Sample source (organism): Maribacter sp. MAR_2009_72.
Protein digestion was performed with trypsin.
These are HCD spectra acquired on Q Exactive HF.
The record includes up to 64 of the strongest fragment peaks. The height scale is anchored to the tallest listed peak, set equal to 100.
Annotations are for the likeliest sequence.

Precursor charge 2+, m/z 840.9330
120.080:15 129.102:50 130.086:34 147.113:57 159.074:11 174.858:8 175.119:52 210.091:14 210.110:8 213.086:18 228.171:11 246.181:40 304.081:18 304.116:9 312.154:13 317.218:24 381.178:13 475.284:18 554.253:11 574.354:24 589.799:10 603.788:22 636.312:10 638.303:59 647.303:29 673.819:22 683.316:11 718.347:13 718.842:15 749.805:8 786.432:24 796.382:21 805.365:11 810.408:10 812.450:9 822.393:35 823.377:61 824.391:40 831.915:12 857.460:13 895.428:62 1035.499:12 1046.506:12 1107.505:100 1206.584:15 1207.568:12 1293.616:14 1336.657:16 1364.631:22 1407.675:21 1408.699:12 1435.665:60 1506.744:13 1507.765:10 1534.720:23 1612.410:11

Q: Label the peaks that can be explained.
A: y1 (147.113); y2 (246.181); y3 (317.218); y5 (475.284); y6 (574.354); y8 (786.432); y9 (857.460); b6 (824.391); b7 (895.428); b9 (1107.505); b9^2 (554.253); b10 (1206.584); b10^2 (603.788); b11 (1293.616); b11^2 (647.303); b12 (1364.631); b13 (1435.665); b13^2 (718.347); y1-H2O (129.102); y1-NH3 (130.086); y2-H2O (228.171); b11-H2O^2 (638.303); b12-H2O^2 (673.819); a13 (1407.675); p-H2O^2 (831.915); int SA (159.074); int PD (213.086); int PDV (312.154); imm F (120.080); b13^2 iso1 (718.842)

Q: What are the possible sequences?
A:
1. IFRDYEAPDVSAAVK - near certain